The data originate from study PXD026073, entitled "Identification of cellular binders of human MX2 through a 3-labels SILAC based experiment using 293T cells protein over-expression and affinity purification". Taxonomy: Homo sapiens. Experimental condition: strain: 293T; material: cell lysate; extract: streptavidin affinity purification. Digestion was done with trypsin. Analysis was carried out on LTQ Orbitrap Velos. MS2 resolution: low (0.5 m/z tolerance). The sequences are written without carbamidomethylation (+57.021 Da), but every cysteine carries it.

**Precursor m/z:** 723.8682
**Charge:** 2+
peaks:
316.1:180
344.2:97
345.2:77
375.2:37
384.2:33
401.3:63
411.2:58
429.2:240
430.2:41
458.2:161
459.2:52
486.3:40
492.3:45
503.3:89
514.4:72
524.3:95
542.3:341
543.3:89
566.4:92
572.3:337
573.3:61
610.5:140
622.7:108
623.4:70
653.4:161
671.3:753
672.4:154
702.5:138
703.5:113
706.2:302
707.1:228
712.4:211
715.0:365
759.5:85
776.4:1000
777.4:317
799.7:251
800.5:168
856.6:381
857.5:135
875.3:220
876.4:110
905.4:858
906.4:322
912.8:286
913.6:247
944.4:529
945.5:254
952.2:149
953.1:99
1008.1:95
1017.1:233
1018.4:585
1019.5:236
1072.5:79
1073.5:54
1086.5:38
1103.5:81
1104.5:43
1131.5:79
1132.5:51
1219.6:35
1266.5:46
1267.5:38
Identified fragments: 344.2 = y2, 458.2 = y3, 572.3 = y4, 776.4 = y6, 905.4 = y7, 1018.4 = y8, 1131.5 = y9, 566.4 = y9^2+, 316.1 = b3, 429.2 = b4, 542.3 = b5, 671.3 = b6, 875.3 = b8, 1103.5 = b10, 1266.5 = b11, 411.2 = b4-18, 524.3 = b5-18, 653.4 = b6-18, 1086.5 = b10-17, 401.3 = a4, 514.4 = a5, 715.0 = prec-18^2+, 430.2 = b4 isotope, 459.2 = y3 isotope, 543.3 = b5 isotope, 573.3 = y4 isotope, 672.4 = b6 isotope, 777.4 = y6 isotope, 876.4 = b8 isotope, 906.4 = y7 isotope, 1019.5 = y8 isotope, 1104.5 = b10 isotope, 1132.5 = y9 isotope, 1267.5 = b11 isotope
Possible sequences:
1. SDLLLEGFNNYR(+6) 0.99
Modified residues: a heavy SILAC label on R12
Molecular formula: C58[13C]6H97N17O21
Calculated mass: 1445.7246 Da
Backbone bonds with an ion: 8 of 11
Protein match: Myosin-10 (MYH10, P35580)
Location: 297-308
Taxon: Homo sapiens
Observed mass: 1445.722 Da
Residues whose order the peaks leave open: S1-L3, G7-F8